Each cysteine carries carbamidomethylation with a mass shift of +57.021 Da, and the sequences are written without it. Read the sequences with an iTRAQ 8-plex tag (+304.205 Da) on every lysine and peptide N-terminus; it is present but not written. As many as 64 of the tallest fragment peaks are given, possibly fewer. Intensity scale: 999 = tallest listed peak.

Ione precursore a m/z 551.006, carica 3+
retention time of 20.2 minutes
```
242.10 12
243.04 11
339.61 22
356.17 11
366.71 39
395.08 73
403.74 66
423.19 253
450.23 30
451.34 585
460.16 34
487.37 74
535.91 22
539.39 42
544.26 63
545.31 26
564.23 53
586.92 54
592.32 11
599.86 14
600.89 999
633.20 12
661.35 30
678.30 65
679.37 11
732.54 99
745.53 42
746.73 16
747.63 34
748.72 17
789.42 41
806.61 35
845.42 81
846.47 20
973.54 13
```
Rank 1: AEQVIQNIK, probability 0.99
Modifications: only the fixed ones | Elemental formula: C59[13C]14H127N19[15N]2O21 | Calculated mass: 1649.9926 Da | Explained intensity: 83% | Bonds covered: 5 of 8 | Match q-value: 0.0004 | Observed mass: 1649.996 Da | Order not fixed by the main ion series: A1-V4
Peak assignments:
```
242.10 12 <unassigned>
243.04 11 <unassigned>
339.61 22 <y3^2>
356.17 11 <unassigned>
366.71 39 <b4^2>
395.08 73 <unassigned>
403.74 66 <y4^2>
423.19 253 <b5^2>
450.23 30 <unassigned>
451.34 585 <y1>
460.16 34 <y5^2>
487.37 74 <unassigned>
535.91 22 <unassigned>
539.39 42 <unassigned>
544.26 63 <b7^2>
545.31 26 <unassigned>
564.23 53 <y2>
586.92 54 <unassigned>
592.32 11 <unassigned>
599.86 14 <unassigned>
600.89 999 <b8^2>
633.20 12 <unassigned>
661.35 30 <y3-17>
678.30 65 <y3>
679.37 11 <y3 13C>
732.54 99 <b4>
745.53 42 <unassigned>
746.73 16 <unassigned>
747.63 34 <unassigned>
748.72 17 <unassigned>
789.42 41 <y4-17>
806.61 35 <y4>
845.42 81 <b5>
846.47 20 <b5 13C>
973.54 13 <b6>
```

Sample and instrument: The biological material was derived from Saccharomyces cerevisiae. Digestion protease: trypsin. The fragments were produced by CID. Low-resolution MS/MS; allow 0.5 m/z on fragment masses.